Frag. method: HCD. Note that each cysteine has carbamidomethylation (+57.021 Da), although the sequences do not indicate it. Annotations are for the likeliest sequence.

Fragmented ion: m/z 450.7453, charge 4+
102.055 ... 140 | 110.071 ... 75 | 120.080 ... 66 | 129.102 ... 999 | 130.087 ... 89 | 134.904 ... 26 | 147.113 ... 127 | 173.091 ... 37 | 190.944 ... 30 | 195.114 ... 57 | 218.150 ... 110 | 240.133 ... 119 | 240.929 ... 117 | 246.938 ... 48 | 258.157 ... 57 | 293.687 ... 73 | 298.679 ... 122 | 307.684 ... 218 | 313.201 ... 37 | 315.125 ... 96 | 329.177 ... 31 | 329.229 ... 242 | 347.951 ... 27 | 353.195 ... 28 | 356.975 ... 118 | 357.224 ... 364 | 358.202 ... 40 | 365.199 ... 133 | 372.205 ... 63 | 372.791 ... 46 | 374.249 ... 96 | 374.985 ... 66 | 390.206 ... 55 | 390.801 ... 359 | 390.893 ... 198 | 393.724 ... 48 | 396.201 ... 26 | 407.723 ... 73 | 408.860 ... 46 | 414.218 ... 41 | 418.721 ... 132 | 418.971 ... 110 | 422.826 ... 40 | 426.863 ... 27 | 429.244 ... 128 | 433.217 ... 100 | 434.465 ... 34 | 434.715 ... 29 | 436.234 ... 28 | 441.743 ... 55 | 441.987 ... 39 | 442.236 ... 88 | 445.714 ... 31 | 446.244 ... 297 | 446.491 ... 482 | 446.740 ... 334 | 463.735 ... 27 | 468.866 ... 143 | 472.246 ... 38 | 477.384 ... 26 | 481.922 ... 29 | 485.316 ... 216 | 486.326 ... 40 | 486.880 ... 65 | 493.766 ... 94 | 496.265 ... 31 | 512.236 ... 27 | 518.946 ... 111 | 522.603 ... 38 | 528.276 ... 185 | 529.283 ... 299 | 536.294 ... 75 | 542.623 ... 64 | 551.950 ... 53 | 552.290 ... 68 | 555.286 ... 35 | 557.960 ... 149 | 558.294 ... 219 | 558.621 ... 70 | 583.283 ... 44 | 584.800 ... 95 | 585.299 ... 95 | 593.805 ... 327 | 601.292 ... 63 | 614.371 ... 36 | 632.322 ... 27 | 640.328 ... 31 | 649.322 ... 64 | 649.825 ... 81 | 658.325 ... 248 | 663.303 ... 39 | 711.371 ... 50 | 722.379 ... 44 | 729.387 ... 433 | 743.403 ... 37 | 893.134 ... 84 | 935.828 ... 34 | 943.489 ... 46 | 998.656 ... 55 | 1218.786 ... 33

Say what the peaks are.
129.102 is y1-H2O | 446.491 is parent-NH3^4+ | 729.387 is y6 | 357.224 is b3 | 446.740 is parent-NH3^4+ isotope | 593.805 is y10^2+ | 529.283 is y9^2+ | 446.244 is parent-H2O^4+ | 658.325 is y11^2+ | 329.229 is a3 | 307.684 is b5^2+ | 485.316 is b4 | 528.276 is b13^3+ | 102.055 is immonium E | 365.199 is y6^2+ | 429.244 is y7^2+ | 147.113 is y1 | 298.679 is b5-H2O^2+ | 218.150 is y2 | 585.299 is y10-NH3^2+ | 584.800 is y10-H2O^2+ | 493.766 is y8^2+ | 130.087 is y1-NH3 | 649.825 is y11-H2O^2+ isotope | 536.294 is b9^2+ | 407.723 is b7^2+ | 649.322 is y11-H2O^2+ | 372.205 is b6^2+ | 258.157 is b2 | 551.950 is b14^3+ | 711.371 is y6-H2O | 943.489 is b8 | 722.379 is y12^2+ | 583.283 is PEREA internal | 472.246 is b8^2+ | 743.403 is b6 | 614.371 is b5 | 329.177 is y3-H2O | 640.328 is b11-H2O^2+ | 481.922 is y12^3+ | 353.195 is y9^3+ | 463.735 is b8-NH3^2+ | 396.201 is y10^3+

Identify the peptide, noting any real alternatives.
RTVKEEAEKPEREAK [99%]

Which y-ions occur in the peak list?
y1, y2, y6, y7, y8, y9, y10, y11 and y12.